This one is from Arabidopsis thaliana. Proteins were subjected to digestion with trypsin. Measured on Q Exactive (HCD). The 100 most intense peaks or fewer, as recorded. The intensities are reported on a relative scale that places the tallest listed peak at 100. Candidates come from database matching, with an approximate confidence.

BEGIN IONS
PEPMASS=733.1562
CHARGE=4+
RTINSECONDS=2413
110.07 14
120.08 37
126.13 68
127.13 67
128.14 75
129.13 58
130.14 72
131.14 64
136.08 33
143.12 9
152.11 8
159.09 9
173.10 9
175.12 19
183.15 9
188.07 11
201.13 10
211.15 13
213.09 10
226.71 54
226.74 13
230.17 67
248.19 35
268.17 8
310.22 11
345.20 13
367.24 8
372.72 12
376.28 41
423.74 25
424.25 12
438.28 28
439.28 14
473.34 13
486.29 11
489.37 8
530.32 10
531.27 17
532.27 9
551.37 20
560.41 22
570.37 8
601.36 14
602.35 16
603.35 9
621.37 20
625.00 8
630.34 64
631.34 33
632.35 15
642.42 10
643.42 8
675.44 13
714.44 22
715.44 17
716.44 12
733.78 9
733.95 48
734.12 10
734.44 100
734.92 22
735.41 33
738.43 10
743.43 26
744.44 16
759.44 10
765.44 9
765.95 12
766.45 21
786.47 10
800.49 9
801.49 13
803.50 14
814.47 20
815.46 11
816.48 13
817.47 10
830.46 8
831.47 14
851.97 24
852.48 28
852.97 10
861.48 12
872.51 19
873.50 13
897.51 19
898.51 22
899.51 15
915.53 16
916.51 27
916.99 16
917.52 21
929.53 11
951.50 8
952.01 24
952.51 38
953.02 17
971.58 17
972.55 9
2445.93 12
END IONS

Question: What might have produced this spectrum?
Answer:
* (tmt)-N(deam)GEVIATIAEGDK(tmt)EDVDLAVNAAR (prob. 98%)

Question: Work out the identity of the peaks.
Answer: 126.13: reporter ion, 127.13: reporter ion, 128.14: reporter ion, 129.13: reporter ion, 130.14: reporter ion, 131.14: reporter ion, 175.12: y1, 230.17: intact tag, 345.20: b1, 530.32: y5, 531.27: b3, 532.27: b3 isotope, 601.36: y6, 602.35: a4, 603.35: a4 isotope, 630.34: b4, 631.34: b4 isotope, 632.35: b4 2nd isotope, 714.44: y7, 715.44: a5, 716.44: a5 isotope, 743.43: b5, 744.44: b5 isotope, 765.44: y12 2+, 765.95: y12 2+ isotope, 766.45: y12 2+ 2nd isotope, 786.47: a6, 814.47: b6, 815.46: b6 isotope, 897.51: b7-H2O, 898.51: b7-NH3, 899.51: b7-NH3 isotope, 915.53: b7, 951.50: y16 2+

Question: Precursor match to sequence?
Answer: Calculated m/z: 733.1434; error: +17.4 ppm.

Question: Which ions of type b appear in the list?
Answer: b1, b3, b4, b5, b6 and b7.